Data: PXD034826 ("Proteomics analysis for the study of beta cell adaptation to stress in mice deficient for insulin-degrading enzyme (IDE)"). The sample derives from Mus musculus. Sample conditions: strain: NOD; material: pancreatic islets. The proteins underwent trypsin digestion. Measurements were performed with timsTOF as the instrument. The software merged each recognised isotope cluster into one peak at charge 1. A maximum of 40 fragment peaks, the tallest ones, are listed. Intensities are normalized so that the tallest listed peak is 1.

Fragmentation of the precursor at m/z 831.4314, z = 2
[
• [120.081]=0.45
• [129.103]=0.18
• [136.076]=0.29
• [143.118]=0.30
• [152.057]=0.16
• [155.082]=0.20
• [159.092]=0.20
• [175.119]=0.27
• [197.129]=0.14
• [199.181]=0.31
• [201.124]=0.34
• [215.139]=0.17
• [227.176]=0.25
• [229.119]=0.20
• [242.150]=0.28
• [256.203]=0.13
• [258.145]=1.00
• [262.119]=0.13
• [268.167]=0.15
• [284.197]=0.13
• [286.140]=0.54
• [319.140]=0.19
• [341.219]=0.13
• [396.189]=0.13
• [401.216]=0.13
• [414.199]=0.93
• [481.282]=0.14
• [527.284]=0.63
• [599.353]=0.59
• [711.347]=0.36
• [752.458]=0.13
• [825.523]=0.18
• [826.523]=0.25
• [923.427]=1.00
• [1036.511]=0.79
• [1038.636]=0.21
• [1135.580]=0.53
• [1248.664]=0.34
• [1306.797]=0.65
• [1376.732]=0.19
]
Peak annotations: y1 +R (175.119), y3 +PE (401.216), y5 +YF (711.347), y7 +PD (923.427), y8 +L (1036.511), y9 +V (1135.580), y10 +L (1248.664), y11 +Q (1376.732), b2 +(+57.02)-DL (286.140), b3 +Q (414.199), b4 +L (527.284), b3-H2O (396.189), a2 (258.145), internal LQ (242.150), internal QLV (341.219), immonium F (120.081), immonium Y (136.076)
Interpretation: (+57.02)-DLQLVLPDYFPER
Certainty: 60%
Alternatives: D(+57.02)LQLVLPDYFPER (prob. 10%); other (prob. 30%)
Observed mass: 1660.848 Da